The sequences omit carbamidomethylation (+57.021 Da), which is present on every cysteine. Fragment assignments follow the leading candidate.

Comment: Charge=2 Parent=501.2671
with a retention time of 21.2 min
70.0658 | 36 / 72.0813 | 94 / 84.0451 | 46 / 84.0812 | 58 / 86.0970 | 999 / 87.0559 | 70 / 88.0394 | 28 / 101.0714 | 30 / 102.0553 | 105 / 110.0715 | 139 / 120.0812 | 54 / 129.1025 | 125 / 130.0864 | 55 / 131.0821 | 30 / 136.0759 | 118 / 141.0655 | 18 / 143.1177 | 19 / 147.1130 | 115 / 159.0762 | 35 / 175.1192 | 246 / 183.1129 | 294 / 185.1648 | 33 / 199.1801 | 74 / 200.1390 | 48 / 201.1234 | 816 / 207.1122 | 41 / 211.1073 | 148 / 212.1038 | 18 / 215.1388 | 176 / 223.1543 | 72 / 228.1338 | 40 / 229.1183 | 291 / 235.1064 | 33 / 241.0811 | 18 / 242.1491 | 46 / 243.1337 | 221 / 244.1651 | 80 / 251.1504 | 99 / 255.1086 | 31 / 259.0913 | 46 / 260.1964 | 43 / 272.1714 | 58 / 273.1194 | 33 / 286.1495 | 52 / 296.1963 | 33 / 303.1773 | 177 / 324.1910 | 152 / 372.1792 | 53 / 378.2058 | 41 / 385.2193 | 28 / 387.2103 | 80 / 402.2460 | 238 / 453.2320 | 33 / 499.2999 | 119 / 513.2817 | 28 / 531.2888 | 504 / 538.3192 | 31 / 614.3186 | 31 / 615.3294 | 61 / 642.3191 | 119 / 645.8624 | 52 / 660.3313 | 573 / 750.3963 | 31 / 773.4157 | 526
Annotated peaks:
86.0970  Imm-L/I
201.1234  a2
660.3313  y5
773.4157  y6
531.2888  y4
229.1183  b2
175.1192  y1
402.2460  y3
243.1337  int(LE)
303.1773  y2
215.1388  int(LE-CO)
324.1910  b3-H2O
211.1073  b2-H2O
642.3191  y5-H2O
102.0553  a1
72.0813  Imm-V
387.2103  y6^2
372.1792  int(LEE)
286.1495  y2-NH3
200.1390  int(VQ-CO)
259.0913  int(EE)
84.0451  Imm-E-H2O
378.2058  y6-H2O^2
228.1338  int(VQ)
453.2320  b4-H2O
101.0714  Imm-Q
385.2193  y3-NH3
513.2817  y4-H2O
241.0811  int(EE-H2O)
Top candidate: EVLEEVQR
Confidence: 99%
Mods: none; Molecular formula: C42H72N12O16; Monoisotopic mass: 1000.5189 Da; Error: +0.7 ppm; Bond coverage: 6 of 7; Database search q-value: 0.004; From protein: phosphoserine transaminase (PSYICH_LOCUS8318, A0A9P0G9T0); Location: 20-27; Measured neutral mass: 1000.520 Da; Order not fixed by the main ion series: E1-V2

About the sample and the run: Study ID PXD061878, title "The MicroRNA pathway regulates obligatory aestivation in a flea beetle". The sample analysed here came from Psylliodes chrysocephalus. Sample details: material: whole body, adult females (pool of 4). Protease for the digest: trypsin. Mass spectrometer: Q Exactive. Fragmentation method: HCD.